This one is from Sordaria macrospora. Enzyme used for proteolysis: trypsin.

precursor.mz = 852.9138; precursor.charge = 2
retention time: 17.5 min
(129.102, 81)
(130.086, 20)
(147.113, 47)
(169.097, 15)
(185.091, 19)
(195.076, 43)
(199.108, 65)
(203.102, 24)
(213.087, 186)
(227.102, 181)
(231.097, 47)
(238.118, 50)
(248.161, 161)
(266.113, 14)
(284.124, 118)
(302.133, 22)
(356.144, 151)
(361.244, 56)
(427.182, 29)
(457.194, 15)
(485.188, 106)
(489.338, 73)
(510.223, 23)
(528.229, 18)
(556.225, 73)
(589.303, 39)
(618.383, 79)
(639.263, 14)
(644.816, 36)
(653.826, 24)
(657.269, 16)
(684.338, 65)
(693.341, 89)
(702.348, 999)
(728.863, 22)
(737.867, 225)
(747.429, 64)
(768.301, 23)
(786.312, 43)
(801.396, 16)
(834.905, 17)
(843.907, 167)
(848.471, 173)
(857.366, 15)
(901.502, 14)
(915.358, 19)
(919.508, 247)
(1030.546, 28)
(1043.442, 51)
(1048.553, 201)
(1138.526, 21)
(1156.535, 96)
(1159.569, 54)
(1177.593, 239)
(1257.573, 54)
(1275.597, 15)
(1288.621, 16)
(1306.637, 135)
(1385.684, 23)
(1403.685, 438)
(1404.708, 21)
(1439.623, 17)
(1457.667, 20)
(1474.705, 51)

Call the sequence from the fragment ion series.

The precursor sits at m/z 852.9138 with charge 2+, so the neutral mass is 1703.813 Da.

Take water plus a proton (19.018) as the start and read the y series from the C-terminus:
y1 147.113: +128.095 = K
y2 248.161: +101.048 = T
y3 361.244: +113.083 = L/I
y4 489.338: +128.094 = K
y5 618.383: +129.045 = E
y6 747.429: +129.046 = E
y7 848.471: +101.042 = T
y8 919.508: +71.037 = A
y9 1048.553: +129.045 = E
y10 1177.593: +129.040 = E
y11 1306.637: +129.044 = E
y12 1403.685: +97.048 = P
y13 1474.705: +71.020 = A
Last y ion to MH+: 230.12 = possibly M + V

b ions, from the N-terminus, starting at a proton (1.007):
b2 231.097: +230.090 = possibly E + T, or M + V
b3 302.133: +71.036 = A
b5 528.229: +226.096 = possibly E + P
b6 657.269: +129.040 = E
b7 786.312: +129.043 = E
b(n) 1457.667: +671.355 = a gap (residues unknown)
Last b -> MH+ - H2O (whole peptide): 229.14 = possibly K + T

Sequence with mass gaps: <230.090>APEEEATEEKLTK. Any L could be I.

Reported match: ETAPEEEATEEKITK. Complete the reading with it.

230.090: ET, 230.090 by calculation
Calculated mass 1703.810 Da; observed 1703.813 Da.

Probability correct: 0.99
Fragment ions:
129.102: y1-H2O
130.086: y1-NH3
147.113: y1
169.097: internal AP
199.108: internal PE-CO
203.102: a2
213.087: b2-H2O
227.102: internal PE
231.097: b2
248.161: y2
284.124: b3-H2O
302.133: b3
356.144: internal PEE
361.244: y3
427.182: internal APEE
485.188: internal PEEE
489.338: y4
510.223: b5-H2O
528.229: b5
556.225: internal PEEEA
589.303: y10^2
618.383: y5
639.263: b6-H2O
644.816: y11-H2O^2
653.826: y11^2
657.269: b6
693.341: y12-H2O^2
702.348: y12^2
728.863: y13-H2O^2
737.867: y13^2
747.429: y6
768.301: b7-H2O
786.312: b7
843.907: parent-H2O^2
848.471: y7
901.502: y8-H2O
919.508: y8
1030.546: y9-H2O
1048.553: y9
1159.569: y10-H2O
1177.593: y10
1288.621: y11-H2O
1306.637: y11
1385.684: y12-H2O
1403.685: y12
1457.667: b13
1474.705: y13